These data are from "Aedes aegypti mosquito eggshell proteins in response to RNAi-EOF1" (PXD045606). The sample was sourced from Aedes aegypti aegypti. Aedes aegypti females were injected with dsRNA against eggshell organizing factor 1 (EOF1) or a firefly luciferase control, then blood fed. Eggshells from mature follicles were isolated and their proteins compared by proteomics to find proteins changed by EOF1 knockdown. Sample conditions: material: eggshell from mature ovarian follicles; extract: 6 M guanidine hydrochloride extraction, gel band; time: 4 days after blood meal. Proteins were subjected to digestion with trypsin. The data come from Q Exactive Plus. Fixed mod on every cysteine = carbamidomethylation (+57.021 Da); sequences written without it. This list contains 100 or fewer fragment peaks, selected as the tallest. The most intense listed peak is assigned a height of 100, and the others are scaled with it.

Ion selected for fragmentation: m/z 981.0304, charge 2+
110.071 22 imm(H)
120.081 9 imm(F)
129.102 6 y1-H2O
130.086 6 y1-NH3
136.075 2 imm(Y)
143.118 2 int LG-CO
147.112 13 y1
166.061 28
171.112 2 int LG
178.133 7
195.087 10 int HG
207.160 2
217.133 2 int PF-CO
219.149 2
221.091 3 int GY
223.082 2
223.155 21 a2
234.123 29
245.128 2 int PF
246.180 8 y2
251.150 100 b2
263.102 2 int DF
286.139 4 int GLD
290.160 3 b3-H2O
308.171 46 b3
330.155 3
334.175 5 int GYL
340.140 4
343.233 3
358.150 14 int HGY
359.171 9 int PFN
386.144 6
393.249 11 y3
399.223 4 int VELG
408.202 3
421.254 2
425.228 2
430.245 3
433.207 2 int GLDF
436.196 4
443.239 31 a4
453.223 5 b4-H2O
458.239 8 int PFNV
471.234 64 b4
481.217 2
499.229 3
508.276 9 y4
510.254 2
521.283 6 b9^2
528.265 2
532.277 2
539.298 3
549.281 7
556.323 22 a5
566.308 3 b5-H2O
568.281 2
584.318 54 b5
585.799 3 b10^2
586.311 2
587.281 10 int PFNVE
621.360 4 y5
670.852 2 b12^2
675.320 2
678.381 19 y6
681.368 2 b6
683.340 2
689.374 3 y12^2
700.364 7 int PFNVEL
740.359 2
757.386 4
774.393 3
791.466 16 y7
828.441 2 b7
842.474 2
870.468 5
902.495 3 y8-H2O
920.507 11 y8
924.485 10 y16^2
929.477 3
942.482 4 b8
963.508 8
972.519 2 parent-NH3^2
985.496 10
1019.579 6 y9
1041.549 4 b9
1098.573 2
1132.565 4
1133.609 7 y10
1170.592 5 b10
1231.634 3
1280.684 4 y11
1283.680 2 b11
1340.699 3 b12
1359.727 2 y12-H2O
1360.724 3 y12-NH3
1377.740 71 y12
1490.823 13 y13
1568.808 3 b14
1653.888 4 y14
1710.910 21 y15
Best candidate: LHGYLPFNVELGLDFVK
Confidence: 99%
Elemental formula: C95H141N21O24; Mass error: +0.2 ppm; Share of listed intensity explained: 81%; Backbone bonds with an ion: 16 of 16; Neutral mass: 1960.046 Da; Residues the ladder does not order: none